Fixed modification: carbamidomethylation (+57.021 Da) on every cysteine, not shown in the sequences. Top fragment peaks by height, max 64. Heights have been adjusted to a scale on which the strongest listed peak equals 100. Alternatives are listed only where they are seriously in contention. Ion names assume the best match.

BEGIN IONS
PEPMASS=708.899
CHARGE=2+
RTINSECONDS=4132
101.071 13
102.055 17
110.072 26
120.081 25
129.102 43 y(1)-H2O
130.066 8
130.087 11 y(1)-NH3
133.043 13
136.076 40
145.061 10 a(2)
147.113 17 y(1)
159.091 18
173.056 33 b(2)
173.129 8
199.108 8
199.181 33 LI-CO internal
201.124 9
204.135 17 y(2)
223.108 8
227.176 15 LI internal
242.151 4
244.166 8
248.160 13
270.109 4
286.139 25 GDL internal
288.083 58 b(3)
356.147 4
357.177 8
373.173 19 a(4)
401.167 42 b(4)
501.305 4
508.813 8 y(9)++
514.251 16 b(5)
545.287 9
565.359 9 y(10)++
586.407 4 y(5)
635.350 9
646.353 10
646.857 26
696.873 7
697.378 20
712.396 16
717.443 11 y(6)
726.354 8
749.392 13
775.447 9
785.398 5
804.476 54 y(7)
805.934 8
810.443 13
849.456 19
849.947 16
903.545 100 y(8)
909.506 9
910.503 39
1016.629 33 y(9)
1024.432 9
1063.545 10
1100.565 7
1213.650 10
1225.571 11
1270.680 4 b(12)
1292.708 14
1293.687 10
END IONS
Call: DGDLIVSMRILGK [99%]
Monoisotopic mass: 1415.7806 Da
Bonds covered: 9 of 12
Taxon: Homo sapiens
Order not shown by the fragments: D1-G2, R9-L11

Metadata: Origin (species): Homo sapiens. Experimental condition: strain: U2OS; treatment: hydroxyurea; time: 24 h; extract: His10-SUMO-2 conjugate purification (denaturing). Proteolysis: trypsin. Frag. method: HCD.